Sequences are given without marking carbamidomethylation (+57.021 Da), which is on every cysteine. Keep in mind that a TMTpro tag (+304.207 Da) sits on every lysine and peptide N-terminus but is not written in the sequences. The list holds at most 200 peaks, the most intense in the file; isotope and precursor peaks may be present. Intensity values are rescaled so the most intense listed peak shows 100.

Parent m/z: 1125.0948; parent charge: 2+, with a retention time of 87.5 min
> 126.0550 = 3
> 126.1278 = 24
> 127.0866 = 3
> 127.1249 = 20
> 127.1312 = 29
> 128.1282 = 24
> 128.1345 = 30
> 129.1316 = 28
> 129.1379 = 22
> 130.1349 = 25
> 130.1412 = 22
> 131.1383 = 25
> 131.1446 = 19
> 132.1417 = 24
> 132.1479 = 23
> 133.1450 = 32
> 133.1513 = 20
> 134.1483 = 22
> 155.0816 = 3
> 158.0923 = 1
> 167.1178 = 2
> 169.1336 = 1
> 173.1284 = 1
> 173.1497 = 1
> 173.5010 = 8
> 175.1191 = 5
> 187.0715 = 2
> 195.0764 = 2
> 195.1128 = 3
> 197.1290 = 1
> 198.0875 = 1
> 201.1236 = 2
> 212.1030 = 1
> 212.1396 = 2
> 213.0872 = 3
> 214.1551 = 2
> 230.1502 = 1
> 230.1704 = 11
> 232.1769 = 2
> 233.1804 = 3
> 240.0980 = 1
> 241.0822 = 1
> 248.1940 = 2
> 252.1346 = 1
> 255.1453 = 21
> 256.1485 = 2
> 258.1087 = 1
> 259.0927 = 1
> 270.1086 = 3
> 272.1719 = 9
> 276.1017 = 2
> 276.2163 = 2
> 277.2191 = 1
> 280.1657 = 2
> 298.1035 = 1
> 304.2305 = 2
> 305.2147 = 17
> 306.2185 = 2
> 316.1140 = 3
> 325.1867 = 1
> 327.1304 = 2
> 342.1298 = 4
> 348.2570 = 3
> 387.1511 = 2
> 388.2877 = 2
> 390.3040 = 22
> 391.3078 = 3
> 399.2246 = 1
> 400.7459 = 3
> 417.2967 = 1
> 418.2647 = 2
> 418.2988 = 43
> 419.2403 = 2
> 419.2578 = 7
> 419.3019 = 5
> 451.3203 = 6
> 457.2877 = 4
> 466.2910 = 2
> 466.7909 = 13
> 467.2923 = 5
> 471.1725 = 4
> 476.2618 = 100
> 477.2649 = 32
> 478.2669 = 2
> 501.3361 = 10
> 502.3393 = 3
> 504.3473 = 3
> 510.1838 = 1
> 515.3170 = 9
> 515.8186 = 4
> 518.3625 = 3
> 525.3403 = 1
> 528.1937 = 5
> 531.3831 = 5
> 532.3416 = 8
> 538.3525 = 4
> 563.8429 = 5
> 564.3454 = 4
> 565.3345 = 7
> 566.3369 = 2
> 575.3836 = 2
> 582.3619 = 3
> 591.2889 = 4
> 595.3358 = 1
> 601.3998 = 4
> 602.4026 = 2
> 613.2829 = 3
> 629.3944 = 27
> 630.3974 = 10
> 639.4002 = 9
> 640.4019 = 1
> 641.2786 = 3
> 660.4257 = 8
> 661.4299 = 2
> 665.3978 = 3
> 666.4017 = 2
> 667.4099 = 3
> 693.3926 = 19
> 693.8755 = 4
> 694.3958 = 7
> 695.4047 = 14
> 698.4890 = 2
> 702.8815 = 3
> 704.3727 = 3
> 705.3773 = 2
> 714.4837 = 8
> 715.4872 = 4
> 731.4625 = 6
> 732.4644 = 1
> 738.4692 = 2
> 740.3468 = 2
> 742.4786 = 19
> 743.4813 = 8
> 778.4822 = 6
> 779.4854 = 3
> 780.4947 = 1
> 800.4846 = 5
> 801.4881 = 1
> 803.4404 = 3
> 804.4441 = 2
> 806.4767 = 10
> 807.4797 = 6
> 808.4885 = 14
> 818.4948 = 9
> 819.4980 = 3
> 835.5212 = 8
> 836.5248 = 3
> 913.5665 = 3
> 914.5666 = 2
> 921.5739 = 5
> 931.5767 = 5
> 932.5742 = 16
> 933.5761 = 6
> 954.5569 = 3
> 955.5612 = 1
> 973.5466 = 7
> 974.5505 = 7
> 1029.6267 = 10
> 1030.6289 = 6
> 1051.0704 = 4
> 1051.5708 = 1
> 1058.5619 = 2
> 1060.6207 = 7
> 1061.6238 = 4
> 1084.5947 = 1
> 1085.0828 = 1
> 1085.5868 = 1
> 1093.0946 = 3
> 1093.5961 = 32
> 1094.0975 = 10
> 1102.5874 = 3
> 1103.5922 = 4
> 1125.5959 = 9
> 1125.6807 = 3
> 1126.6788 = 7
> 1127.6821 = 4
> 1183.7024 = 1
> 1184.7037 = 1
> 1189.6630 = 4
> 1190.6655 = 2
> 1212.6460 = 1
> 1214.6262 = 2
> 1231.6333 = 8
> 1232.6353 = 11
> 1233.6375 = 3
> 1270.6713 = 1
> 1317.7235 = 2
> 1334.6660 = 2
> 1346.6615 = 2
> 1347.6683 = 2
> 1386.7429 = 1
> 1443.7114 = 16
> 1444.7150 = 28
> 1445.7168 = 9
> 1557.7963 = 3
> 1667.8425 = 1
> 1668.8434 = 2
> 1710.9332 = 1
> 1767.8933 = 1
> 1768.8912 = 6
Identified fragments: y1 175.1191 | y2 272.1719 | y3 419.2403 | y4 476.2618 | y5 591.2889 | y6 704.3727 | y7 803.4404 | y9 973.5466 | y10 1102.5874 | y11 1231.6333 | y12 1346.6615 | y13 1443.7114 | b1 418.2988 | b2 565.3345 | b3 693.3926 | b4 806.4767 | y1-NH3 158.0923 | y2-NH3 255.1453 | y15-NH3 1667.8425 | y16-CH4SO 1767.8933 | b2-CH4SO 501.3361 | b3-CH4SO 629.3944 | b4-CH4SO 742.4786 | b6-CH4SO 954.5569 | b8-CH4SO 1212.6460 | a1 390.3040 | a3 665.3978 | a4 778.4822 | prec-CH4SO²⁺ 1093.0946 | int. EEG-H2O 298.1035 | int. EEG 316.1140 | int. PDE 342.1298 | int. EGIV 399.2246 | int. PDEE 471.1725 | int. PDEEG 528.1937 | int. PDEEGI 641.2786 | intact tag 305.2147 | tag reporter 126.1278 | tag reporter 127.1249 | tag reporter 127.1312 | tag reporter 128.1282 | tag reporter 128.1345 | tag reporter 129.1316 | tag reporter 129.1379 | tag reporter 130.1349 | tag reporter 130.1412 | tag reporter 131.1383 | tag reporter 131.1446 | tag reporter 132.1417 | tag reporter 132.1479 | tag reporter 133.1450 | tag reporter 133.1513 | tag reporter 134.1483 | y2-NH3 isotope 256.1485 | intact tag isotope 306.2185 | a1 isotope 391.3078 | b1 isotope 419.3019 | y4 isotope 477.2649 | y4 2nd isotope 478.2669 | b2-CH4SO isotope 502.3393 | b2 isotope 566.3369 | b3-CH4SO isotope 630.3974 | a3 isotope 666.4017 | b3 isotope 694.3958 | y6 isotope 705.3773 | b4-CH4SO isotope 743.4813 | a4 isotope 779.4854 | a4 2nd isotope 780.4947 | y7 isotope 804.4441 | b4 isotope 807.4797 | b6-CH4SO isotope 955.5612 | y9 isotope 974.5505 | y10 isotope 1103.5922 | y11 isotope 1232.6353 | y11 2nd isotope 1233.6375 | y12 isotope 1347.6683 | y15-NH3 isotope 1668.8434
Putative peptide: LM[Oxidation]QIPDEEGIVIDGFPR
Assignment confidence: 99%
Modifications: oxidation on M2
Molecular formula: C94[13C]7H162N22[15N]2O31S
Calculated mass: 2248.1734 Da
Precursor error: +0.7 ppm
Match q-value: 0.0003
Precursor neutral mass: 2248.175 Da
Order not shown by the fragments: G9-I10

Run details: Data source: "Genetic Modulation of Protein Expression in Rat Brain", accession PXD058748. organism=Rattus norvegicus. Peptides were produced with trypsin as the protease. Instrument: Orbitrap Fusion (fragmentation by HCD).